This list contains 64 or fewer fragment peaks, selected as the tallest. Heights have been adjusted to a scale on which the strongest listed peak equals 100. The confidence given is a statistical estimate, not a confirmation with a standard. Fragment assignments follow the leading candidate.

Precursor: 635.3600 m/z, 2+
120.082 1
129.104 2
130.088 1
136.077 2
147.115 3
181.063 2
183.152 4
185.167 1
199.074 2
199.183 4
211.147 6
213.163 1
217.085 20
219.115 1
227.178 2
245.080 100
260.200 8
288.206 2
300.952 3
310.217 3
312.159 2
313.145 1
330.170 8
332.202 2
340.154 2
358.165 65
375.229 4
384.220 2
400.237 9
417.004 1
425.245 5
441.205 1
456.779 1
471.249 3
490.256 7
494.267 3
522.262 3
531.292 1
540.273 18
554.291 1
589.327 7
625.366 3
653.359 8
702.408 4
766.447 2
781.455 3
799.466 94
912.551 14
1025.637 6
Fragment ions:
ion	m/z
y1 +K	147.115
y2 +I	260.200
y3 +D	375.229
y4 +D	490.256
y5 +V	589.327
y6 +L	702.408
y7 +P	799.466
y7(2+)	400.237
y8 +L	912.551
y8(2+)	456.779
y9 +L	1025.637
b2 +DE	245.080
b3 +L	358.165
b4 +L	471.249
y1-H2O	129.104
y1-NH3	130.088
y7-H2O	781.455
b3-H2O	340.154
a2	217.085
a3	330.170
int. LP-CO	183.152
int. LV-CO	185.167
int. LL-CO	199.183
int. LP	211.147
int. LV	213.163
int. LL	227.178
int. PLV	310.217
int. PLVD	425.245
int. PLVDD	540.273
int. PLVDDI	653.359
Shortlist:
1. DELLPLVDDIK (confidence 99%)
Monoisotopic mass: 1268.6864 Da
Error: +15.0 ppm
Explained intensity: 92%
Bond coverage: 9 of 10
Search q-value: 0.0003
Source protein: Glutamyl aminopeptidase (pepA, A0A9Q3SUW3)
Residues: 31-41
Organism: Leuconostoc gasicomitatum
Measured neutral mass: 1268.705 Da
Order not fixed by the main ion series: D1-E2

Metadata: Experimental condition: material: bacterial cells; medium: meat simulation medium; time: exponential growth phase. The protease here was trypsin. Tandem mass spectra were obtained on Q Exactive HF-X by means of HCD fragmentation.